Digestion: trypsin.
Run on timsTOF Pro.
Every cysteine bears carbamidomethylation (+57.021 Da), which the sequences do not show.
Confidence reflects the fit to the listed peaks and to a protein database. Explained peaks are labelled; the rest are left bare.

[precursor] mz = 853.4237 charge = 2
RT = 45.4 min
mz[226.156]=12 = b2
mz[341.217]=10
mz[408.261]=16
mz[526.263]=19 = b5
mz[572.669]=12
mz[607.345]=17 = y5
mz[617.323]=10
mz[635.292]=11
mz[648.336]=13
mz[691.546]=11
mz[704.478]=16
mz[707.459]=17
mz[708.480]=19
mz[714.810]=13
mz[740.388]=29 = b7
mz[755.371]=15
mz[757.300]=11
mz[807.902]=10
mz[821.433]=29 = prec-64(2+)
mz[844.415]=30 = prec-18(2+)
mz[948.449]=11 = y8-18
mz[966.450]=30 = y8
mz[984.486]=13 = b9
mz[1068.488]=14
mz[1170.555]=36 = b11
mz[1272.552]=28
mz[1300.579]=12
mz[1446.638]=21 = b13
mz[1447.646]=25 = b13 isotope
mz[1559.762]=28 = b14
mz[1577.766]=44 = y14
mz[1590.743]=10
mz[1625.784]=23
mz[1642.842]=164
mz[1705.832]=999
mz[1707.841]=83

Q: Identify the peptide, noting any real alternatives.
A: KPGQDLTPM(ox)DAEFLK - 0.99